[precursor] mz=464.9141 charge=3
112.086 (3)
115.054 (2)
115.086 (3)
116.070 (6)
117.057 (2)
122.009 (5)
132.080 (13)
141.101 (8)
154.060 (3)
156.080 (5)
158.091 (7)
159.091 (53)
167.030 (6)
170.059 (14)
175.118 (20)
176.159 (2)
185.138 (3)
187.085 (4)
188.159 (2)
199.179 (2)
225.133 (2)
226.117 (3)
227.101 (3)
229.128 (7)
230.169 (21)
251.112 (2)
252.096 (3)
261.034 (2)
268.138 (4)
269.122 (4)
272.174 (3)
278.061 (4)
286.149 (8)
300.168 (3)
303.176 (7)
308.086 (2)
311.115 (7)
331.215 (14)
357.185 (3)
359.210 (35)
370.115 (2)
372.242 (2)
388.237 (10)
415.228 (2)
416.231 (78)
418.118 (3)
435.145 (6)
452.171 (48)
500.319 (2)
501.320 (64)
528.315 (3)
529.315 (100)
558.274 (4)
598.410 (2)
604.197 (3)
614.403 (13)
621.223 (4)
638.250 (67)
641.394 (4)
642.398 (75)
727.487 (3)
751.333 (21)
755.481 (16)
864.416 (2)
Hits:
1. [TMT6plex]-EGLLLWC[Methylthio]QR - 99%
Modified residues: a TMT 6/10/11-plex tag on the N-terminus and methylthio (MMTS) blocking on C7; Theoretical neutral mass: 1391.7257 Da; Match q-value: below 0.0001; Precursor neutral mass: 1391.720 Da; Order taken from the database: none
Explained peaks:
* 529.315 = b3+
* 416.231 = b2+
* 642.398 = b4+
* 638.250 = y4+
* 501.320 = a3+
* 159.091 = immonium W
* 452.171 = y3+
* 359.210 = b1+
* 751.333 = y5+
* 230.169 = tag ion
* 175.118 = y1+
* 755.481 = b5+
* 331.215 = a1+
* 614.403 = a4+
* 388.237 = a2+
* 286.149 = y2-NH3+
* 303.176 = y2+
* 158.091 = y1-NH3+
* 311.115 = y4-NH3++
* 435.145 = y3-NH3+
* 278.061 = internal C[Methylthio]Q
* 621.223 = y4-NH3+
* 272.174 = internal LW-CO
* 112.086 = immonium R-NH3
* 727.487 = a5+
* 300.168 = internal LW
* 864.416 = y6+

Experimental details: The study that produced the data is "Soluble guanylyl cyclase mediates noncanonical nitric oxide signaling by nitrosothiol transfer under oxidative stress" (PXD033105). Species listed for the study: Mus musculus and Rattus norvegicus. Proteolytic enzyme: trypsin. The measurements were made on Q Exactive HF.